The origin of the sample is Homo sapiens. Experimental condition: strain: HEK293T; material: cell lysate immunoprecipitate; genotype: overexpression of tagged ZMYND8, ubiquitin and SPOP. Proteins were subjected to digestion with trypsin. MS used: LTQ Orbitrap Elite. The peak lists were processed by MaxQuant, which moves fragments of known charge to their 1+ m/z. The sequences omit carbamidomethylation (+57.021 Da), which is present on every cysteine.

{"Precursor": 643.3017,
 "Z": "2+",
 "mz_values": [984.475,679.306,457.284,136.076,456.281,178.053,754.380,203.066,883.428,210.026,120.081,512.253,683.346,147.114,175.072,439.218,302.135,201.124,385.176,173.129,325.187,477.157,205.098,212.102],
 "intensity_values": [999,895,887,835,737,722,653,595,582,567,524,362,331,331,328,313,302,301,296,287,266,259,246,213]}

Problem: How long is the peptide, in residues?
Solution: Number of residues: 11.

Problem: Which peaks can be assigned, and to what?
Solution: 147.114 [y1], 439.218 [y3], 683.346 [y5], 754.380 [y6], 883.428 [y7], 984.475 [y8], 203.066 [b2], 302.135 [b3], 385.176 [b4-H2O], 175.072 [a2], 173.129 [int(VT-CO)], 201.124 [int(VT)], 136.076 [imm. Y]

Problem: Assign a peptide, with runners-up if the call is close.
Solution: SDVTEAMLYEK
Estimated confidence: 99%
Lower-ranked matches: none

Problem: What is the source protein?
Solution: Polyadenylate-binding protein 4 (PABPC4, Q13310), residues 20 to 30.